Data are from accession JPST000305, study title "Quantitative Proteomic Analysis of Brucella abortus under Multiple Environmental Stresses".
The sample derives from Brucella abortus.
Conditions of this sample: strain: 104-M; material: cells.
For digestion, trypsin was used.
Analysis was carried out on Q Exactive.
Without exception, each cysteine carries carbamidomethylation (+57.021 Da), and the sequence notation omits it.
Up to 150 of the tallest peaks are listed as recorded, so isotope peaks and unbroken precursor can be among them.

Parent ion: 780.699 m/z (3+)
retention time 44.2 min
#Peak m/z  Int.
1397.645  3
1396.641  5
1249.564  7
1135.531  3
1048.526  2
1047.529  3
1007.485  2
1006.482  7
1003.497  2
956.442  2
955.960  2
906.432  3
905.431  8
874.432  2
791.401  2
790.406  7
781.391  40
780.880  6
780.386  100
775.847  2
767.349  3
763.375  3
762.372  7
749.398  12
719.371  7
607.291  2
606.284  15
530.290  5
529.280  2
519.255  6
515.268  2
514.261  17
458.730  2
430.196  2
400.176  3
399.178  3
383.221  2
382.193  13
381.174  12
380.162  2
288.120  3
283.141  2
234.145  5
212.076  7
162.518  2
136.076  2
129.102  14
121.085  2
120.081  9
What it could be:
* GDKEYTLHFNETDALSESQR	99%
Mods: none | Formula: C99H150N28O38 | Backbone bonds with an ion: 12 of 19 | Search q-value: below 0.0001 | Protein match: Dihydrodipicolinate synthase family protein (BruAb2_0940, F8WJU9) | Measured neutral mass: 2339.075 Da | Order not shown by the fragments: G1-E4, T6-L7, E17-R20
Peaks accounted for: {"519.255": "y4", "606.284": "y5 +S", "719.371": "y6 +L", "790.406": "y7 +A", "905.431": "y8 +D", "1006.482": "y9 +T", "1135.531": "y10 +E", "1249.564": "y11 +N", "1396.641": "y12 +F", "767.349": "y13++ +H", "874.432": "y15++ +TL", "955.960": "y16++ +Y", "430.196": "b4", "775.847": "b13++", "283.141": "b3-H2O", "288.120": "TDA internal", "399.178": "HFN internal", "120.081": "Imm-F", "136.076": "Imm-Y", "121.085": "Imm-F isotope", "607.291": "y5 isotope", "906.432": "y8 isotope", "1007.485": "y9 isotope", "1397.645": "y12 isotope"}